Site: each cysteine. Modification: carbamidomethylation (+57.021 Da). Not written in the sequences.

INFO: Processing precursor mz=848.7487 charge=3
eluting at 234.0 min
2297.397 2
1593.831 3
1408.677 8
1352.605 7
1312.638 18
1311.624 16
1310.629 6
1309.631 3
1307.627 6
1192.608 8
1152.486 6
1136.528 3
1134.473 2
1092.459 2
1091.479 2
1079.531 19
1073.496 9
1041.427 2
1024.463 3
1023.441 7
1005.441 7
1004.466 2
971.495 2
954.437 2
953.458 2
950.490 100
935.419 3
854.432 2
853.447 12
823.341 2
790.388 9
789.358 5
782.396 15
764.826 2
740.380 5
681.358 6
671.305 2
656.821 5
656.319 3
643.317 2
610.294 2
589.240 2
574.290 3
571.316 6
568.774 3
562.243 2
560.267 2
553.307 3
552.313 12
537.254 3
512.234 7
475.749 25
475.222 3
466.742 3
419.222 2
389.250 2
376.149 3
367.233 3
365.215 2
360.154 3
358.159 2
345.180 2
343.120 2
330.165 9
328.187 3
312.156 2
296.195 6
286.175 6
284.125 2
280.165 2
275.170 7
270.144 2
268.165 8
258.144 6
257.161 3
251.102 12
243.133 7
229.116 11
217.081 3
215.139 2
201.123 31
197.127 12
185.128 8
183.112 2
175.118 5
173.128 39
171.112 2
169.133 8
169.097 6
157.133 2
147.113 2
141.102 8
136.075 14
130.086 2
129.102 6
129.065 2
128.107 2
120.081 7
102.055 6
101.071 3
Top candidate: TVSGN[Deamidated]TVEYALTDLEPATEYTLR
Confidence: 0.99
Other candidates: nothing close
Monoisotopic mass: 2543.2279 Da
Mass error: -1.4 ppm
Intensity explained: 63%
Backbone bonds with an ion: 14 of 22
Observed mass: 2543.224 Da
Residues whose order the peaks leave open: T1-V2, S3-G4, N5-E8, Y9-L11, T21-L22
Matched peaks: 175.118 (y(1)), 389.250 (y(3)), 552.313 (y(4)), 681.358 (y(5)), 782.396 (y(6)), 853.447 (y(7)), 950.490 (y(8)), 475.749 (y(8)^2), 1079.531 (y(9)), 1192.608 (y(10)), 1307.627 (y(11)), 1408.677 (y(12)), 201.123 (b(2)), 345.180 (b(4)), 789.358 (b(8)), 1136.528 (b(11)), 1352.605 (b(13)), 466.742 (y(8)-H2O^2), 183.112 (b(2)-H2O), 270.144 (b(3)-H2O), 1005.441 (b(10)-H2O), 173.128 (a(2)), 141.102 (int PA-CO), 157.133 (int AL-CO), 169.097 (int PA), 185.128 (int AL), 197.127 (int LT-H2O), 215.139 (int LT), 217.081 (int N[Deamidated]T), 229.116 (int VE), 243.133 (int LE), 268.165 (int ALT-H2O), 286.175 (int ALT), 312.156 (int TVE-H2O), 330.165 (int TVE), 358.159 (int DLE), 102.055 (Imm-E), 136.075 (Imm-Y)

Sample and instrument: The origin of the sample is Homo sapiens. Experimental condition: fraction: 02. Proteins were cut into peptides with trypsin. Fragmentation method: HCD.